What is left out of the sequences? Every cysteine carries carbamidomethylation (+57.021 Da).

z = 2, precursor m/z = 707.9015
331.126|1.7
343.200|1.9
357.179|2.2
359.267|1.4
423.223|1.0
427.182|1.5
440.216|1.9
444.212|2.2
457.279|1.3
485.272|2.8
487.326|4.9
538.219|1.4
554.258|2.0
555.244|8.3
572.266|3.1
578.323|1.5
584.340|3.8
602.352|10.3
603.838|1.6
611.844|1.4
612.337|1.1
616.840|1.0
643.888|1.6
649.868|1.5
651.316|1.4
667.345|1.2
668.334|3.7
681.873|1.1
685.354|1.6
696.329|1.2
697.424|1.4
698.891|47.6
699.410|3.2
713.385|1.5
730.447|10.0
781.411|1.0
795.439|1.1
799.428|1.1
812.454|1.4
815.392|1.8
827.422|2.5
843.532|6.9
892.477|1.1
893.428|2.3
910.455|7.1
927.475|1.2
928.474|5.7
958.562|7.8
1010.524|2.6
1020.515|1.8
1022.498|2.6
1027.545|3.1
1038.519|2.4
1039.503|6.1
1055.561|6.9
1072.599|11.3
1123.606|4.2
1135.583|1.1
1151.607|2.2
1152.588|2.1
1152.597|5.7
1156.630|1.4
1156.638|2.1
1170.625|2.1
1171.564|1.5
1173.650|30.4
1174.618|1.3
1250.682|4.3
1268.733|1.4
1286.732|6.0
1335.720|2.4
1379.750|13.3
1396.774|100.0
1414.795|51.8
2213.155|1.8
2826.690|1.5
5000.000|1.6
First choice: QLTNDLKDQLVK
Reliability: 99%
PTMs: none | Molecular formula: C61H107N17O21 | Calculated monoisotopic mass: 1413.7827 Da | Precursor mass error: +4.0 ppm | Explained intensity: 58% | Cleavages seen: 9 of 11 | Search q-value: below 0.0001 | Protein: Ubiquitin thioesterase (XAT740_LOCUS40762, A0A815UBW2) | Measured neutral mass: 1413.788 Da | Order taken from the database: L10-K12
What each peak is: internal TND at 331.13; b3 at 343.20; internal DQL at 357.18; y3 at 359.27; b4-NH3 at 440.22; internal LTND at 444.21; internal LKDQ at 485.27; y4 at 487.33; b5-H2O at 554.26; b5-NH3 at 555.24; b5 at 572.27; y10-H2O^2 at 578.32; y5-H2O at 584.34; y5 at 602.35; b6-H2O at 667.35; b6-NH3 at 668.33; b6 at 685.35; precursor-H2O^2 at 698.89; y6 at 730.45; b7-H2O at 795.44; y7 at 843.53; b8-H2O at 910.46; b8 at 928.47; y8 at 958.56; b9-H2O at 1038.52; b9-NH3 at 1039.50; y9 at 1072.60; b10-H2O at 1151.61; b10-NH3 at 1152.59; y10-NH3 at 1156.63; y10 at 1173.65; b11-H2O at 1250.68; y11-H2O at 1268.73; y11 at 1286.73; precursor at 1414.80

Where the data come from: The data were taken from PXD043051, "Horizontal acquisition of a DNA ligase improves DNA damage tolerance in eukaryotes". The sample was sourced from Adineta vaga. Experimental condition: material: whole animal soluble protein extract. The proteins underwent trypsin digestion. Data were collected on timsTOF Pro.